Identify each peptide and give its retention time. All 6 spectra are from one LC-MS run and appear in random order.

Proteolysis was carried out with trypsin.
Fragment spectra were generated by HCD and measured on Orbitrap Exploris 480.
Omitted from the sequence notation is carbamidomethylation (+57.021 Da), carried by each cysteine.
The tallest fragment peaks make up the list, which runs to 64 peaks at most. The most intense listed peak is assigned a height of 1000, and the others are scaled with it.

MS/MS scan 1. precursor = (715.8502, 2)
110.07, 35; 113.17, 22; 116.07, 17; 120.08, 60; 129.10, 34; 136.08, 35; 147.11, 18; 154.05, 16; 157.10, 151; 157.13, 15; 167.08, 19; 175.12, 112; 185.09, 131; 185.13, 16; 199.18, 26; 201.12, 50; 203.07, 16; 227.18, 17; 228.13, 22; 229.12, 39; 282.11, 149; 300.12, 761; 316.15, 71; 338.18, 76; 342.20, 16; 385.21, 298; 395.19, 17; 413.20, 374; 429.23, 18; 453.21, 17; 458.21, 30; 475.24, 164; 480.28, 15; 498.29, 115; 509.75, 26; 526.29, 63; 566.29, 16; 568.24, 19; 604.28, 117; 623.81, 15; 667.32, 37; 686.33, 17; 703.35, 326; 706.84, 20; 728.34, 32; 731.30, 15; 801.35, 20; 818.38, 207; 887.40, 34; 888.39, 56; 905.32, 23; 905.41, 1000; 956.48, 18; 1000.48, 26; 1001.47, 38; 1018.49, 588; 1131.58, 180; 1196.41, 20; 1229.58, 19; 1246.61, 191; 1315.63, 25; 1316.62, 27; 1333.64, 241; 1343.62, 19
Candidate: PSDLLSDVEHYR [firm]
Marked peaks: 110.07 H immonium; 136.08 Y immonium; 157.10 a2; 167.08 b2-H2O; 175.12 y1; 185.09 b2; 199.18 internal-LL-CO; 201.12 internal-LS; 203.07 internal-SD; 227.18 internal-LL; 229.12 internal-DL; 282.11 b3-H2O; 300.12 b3; 316.15 internal-SDL; 338.18 y2; 342.20 internal-DLL; 385.21 a4; 395.19 b4-H2O; 413.20 b4; 429.23 internal-SDLL; 453.21 y7 2+; 458.21 y3-NH3; 475.24 y3; 498.29 a5; 509.75 y8 2+; 526.29 b5; 566.29 y9 2+; 604.28 y4; 623.81 y10 2+; 667.32 y11 2+; 686.33 y5-NH3; 703.35 y5; 706.84 precursor-H2O 2+; 728.34 b7; 801.35 y6-NH3; 818.38 y6; 887.40 y7-H2O; 888.39 y7-NH3; 905.41 y7; 1000.48 y8-H2O; 1001.47 y8-NH3; 1018.49 y8; 1131.58 y9; 1229.58 y10-NH3; 1246.61 y10; 1315.63 y11-H2O; 1316.62 y11-H2O iso1; 1333.64 y11
Retention time: 69.6 min

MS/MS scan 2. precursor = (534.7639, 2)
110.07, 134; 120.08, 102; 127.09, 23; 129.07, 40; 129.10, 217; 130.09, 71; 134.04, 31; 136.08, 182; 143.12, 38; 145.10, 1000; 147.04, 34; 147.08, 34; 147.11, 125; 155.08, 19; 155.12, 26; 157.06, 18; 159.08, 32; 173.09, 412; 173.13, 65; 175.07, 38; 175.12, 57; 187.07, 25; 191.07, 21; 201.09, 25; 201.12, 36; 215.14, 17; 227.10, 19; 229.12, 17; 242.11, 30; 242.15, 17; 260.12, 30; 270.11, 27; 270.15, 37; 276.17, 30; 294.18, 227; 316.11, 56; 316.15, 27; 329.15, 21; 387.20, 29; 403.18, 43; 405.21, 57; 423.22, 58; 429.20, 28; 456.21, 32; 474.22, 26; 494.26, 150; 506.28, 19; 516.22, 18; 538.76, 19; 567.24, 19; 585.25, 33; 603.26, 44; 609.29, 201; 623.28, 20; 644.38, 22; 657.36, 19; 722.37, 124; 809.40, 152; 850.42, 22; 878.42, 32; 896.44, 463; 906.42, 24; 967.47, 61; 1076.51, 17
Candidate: TASSLDAEFK [firm]
Marked peaks: 120.08 F immonium; 129.10 y1-H2O; 130.09 y1-NH3; 145.10 a2; 147.08 internal-SS-CO; 147.11 y1; 155.08 b2-H2O; 157.06 internal-SS-H2O; 159.08 internal-AS; 173.09 b2; 173.13 internal-SL-CO; 175.07 internal-SS; 187.07 internal-DA; 201.09 internal-AE; 201.12 internal-SL; 229.12 internal-LD; 242.11 b3-H2O; 260.12 b3; 276.17 y2-H2O; 294.18 y2; 316.11 internal-DAE; 316.15 internal-SLD; 329.15 b4-H2O; 403.18 internal-SSLD; 405.21 y3-H2O; 423.22 y3; 429.20 internal-LDAE; 494.26 y4; 609.29 y5; 722.37 y6; 809.40 y7; 878.42 y8-H2O; 896.44 y8; 967.47 y9
Retention time: 48.9 min

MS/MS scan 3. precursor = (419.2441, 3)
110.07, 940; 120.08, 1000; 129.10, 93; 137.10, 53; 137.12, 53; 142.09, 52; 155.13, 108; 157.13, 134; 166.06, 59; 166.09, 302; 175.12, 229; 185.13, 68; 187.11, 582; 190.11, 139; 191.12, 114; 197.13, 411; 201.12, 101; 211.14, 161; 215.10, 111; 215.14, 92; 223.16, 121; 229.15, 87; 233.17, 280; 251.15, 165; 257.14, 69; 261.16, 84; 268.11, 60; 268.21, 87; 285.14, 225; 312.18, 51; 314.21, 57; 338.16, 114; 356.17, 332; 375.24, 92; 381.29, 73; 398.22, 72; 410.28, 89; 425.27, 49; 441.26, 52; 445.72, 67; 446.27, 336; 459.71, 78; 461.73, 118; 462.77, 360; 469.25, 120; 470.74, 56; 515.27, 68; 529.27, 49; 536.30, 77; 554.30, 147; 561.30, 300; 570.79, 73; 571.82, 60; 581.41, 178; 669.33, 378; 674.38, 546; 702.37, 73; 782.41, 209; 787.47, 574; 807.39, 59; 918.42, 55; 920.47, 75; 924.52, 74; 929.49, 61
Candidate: IAFHLLDASIR [firm]
Marked peaks: 110.07 H immonium; 120.08 F immonium; 157.13 a2; 175.12 y1; 185.13 b2; 201.12 internal-SI; 223.16 internal-HL-CO; 251.15 internal-HL; 257.14 internal-FH-CO; 285.14 internal-FH; 356.17 internal-AFH; 375.24 y3; 398.22 internal-FHL; 441.26 a4; 446.27 y4; 462.77 y8 2+; 469.25 b4; 536.30 y9 2+; 561.30 y5; 571.82 y10 2+; 674.38 y6; 787.47 y7; 924.52 y8
Retention time: 62.8 min

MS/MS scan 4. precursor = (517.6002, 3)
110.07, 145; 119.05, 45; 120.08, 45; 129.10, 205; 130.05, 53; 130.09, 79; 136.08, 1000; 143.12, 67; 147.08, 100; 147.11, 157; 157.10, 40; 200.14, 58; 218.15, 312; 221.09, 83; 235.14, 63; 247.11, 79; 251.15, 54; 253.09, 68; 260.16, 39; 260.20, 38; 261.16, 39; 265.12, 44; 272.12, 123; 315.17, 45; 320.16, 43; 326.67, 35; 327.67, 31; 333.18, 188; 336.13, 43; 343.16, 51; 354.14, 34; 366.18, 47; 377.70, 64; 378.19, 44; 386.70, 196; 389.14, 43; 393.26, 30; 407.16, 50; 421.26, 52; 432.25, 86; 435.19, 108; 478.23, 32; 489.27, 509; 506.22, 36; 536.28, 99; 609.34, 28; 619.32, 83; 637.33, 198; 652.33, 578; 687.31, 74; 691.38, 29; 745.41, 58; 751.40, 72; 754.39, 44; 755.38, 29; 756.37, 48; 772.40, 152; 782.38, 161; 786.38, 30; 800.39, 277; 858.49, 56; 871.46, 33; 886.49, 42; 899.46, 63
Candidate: GLLHDTYVYGVDAK [firm]
Marked peaks: 110.07 H immonium; 129.10 y1-H2O; 130.09 y1-NH3; 136.08 Y immonium; 143.12 a2; 147.11 y1; 157.10 internal-GV; 200.14 y2-H2O; 218.15 y2; 221.09 internal-YG; 247.11 internal-TY-H2O; 251.15 internal-LH; 253.09 internal-HD; 265.12 internal-TY; 272.12 internal-GVD; 315.17 y3-H2O; 320.16 internal-VYG; 326.67 y6 2+; 333.18 y3; 336.13 internal-HDT-H2O; 343.16 internal-GVDA; 354.14 internal-HDT; 366.18 internal-LHD; 393.26 a4; 421.26 b4; 432.25 y4; 435.19 internal-YGVD; 489.27 y5; 536.28 b5; 609.34 a6; 619.32 b6-H2O; 637.33 b6; 652.33 y6; 751.40 y7; 772.40 a7; 782.38 b7-H2O; 800.39 b7; 871.46 a8; 899.46 b8
Retention time: 55.0 min

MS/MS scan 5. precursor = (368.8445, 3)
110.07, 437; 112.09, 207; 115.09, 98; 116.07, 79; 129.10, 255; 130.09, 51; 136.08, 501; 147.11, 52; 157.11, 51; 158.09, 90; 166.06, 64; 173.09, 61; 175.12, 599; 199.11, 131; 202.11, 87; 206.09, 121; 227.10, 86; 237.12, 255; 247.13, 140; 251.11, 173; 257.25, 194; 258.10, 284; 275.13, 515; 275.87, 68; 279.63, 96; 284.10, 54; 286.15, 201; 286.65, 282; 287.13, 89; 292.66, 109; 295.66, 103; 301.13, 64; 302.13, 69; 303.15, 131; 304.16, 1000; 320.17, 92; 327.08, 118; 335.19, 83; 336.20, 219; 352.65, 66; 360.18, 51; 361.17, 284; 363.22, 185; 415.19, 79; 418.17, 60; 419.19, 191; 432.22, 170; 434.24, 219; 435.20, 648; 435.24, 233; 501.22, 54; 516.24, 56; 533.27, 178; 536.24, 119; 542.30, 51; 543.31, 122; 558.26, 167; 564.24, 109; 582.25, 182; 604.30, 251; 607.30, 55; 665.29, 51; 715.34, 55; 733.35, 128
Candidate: HHPEATQER [firm]
Marked peaks: 110.07 H immonium; 112.09 R-NH3 immonium; 157.11 y1-H2O; 158.09 y1-NH3; 175.12 y1; 247.13 a2; 251.11 b4 2+; 275.13 b2; 286.15 y2-H2O; 287.13 y2-NH3; 304.16 y2; 415.19 y3-NH3; 432.22 y3; 435.20 internal-HPEA; 501.22 b4; 516.24 y4-NH3; 533.27 y4; 604.30 y5; 715.34 y6-H2O; 733.35 y6
Retention time: 24.0 min

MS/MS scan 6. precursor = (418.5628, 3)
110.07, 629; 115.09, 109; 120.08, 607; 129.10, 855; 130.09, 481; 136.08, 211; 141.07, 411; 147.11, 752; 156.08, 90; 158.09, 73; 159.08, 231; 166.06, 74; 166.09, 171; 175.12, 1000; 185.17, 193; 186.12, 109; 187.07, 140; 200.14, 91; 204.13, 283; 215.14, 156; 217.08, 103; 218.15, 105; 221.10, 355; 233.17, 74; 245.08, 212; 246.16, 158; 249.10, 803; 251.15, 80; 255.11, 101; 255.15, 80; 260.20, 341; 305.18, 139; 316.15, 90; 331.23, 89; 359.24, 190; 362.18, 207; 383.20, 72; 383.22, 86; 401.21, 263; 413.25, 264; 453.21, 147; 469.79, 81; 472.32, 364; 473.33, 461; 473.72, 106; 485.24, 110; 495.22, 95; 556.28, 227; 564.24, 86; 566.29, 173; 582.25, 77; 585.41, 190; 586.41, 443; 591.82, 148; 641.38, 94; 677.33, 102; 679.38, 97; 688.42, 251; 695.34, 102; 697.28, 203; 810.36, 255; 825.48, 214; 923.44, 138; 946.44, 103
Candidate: ADEIHSDLILK [firm]
Marked peaks: 110.07 H immonium; 129.10 y1-H2O; 130.09 y1-NH3; 147.11 y1; 159.08 a2; 187.07 b2; 260.20 y2; 316.15 internal-SDL; 413.25 y7 2+; 453.21 internal-IHSD; 469.79 y8 2+; 495.22 internal-DEIH; 591.82 y10 2+; 688.42 y6; 825.48 y7
Retention time: 53.0 min